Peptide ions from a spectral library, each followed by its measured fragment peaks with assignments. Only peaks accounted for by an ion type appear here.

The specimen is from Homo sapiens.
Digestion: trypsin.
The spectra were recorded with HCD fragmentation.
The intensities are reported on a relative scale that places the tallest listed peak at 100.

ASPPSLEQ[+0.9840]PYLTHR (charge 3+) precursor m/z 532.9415
110.0721 5 imm. H
131.0821 16 a2
136.0763 23 imm. Y
157.0978 11 SP-CO internal
159.0771 13 b2
167.0820 10 SP-H2O internal
173.1290 7 SL-CO internal
175.1197 46 y1
185.0925 7 SP internal
201.1243 7 SL internal
207.1166 6 y3 2+
215.1399 6 LT internal
233.1293 20 PY-CO internal
239.1157 5 TH internal
243.1346 7 LE internal
261.1242 8 PY internal
263.6594 7 y4 2+
280.1666 10 PSL-H2O internal
282.1455 8 SPP internal
298.1769 5 PSL internal
312.1798 24 y2
393.7182 26 y6 2+
395.2303 22 PPSL internal
413.2272 90 y3
427.2211 10 PSLE internal
449.2342 5 y7-H2O 2+
480.2543 7 y12 3+
480.5847 8 y12 3+ isotope
508.3020 9 y4-H2O
509.2905 6 y4-NH3
524.2737 42 PPSLE internal
526.3121 100 y4
556.2634 11 PSLEQ[+0.9840] internal
653.3172 96 PPSLEQ[+0.9840] internal
671.3491 13 y11 2+
689.3760 42 y5
719.8730 23 y12 2+
720.3749 23 y12 2+ isotope
786.4285 68 y6
915.4679 19 y7
1044.5154 14 y8
1157.5969 6 y9
1244.6302 7 y10
Certainty: 99%